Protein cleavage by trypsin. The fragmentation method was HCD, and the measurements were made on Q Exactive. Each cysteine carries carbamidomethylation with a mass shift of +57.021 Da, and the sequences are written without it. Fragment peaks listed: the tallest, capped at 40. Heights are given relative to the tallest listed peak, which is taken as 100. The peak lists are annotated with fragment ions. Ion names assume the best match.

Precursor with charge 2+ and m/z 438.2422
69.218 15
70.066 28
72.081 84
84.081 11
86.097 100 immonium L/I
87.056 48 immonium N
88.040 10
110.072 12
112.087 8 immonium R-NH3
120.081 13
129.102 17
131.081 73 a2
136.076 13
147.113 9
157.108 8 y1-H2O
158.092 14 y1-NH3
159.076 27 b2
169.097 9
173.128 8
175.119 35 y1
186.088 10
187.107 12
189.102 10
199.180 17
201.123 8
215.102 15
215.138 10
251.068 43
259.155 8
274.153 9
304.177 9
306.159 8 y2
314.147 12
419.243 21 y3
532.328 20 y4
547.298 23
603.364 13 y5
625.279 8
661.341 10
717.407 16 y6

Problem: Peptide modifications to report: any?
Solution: The answer is no.

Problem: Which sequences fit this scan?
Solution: SANALLMR - confident

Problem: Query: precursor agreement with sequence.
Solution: m/z calculated: 438.2420. Resulting error: +0.4 ppm.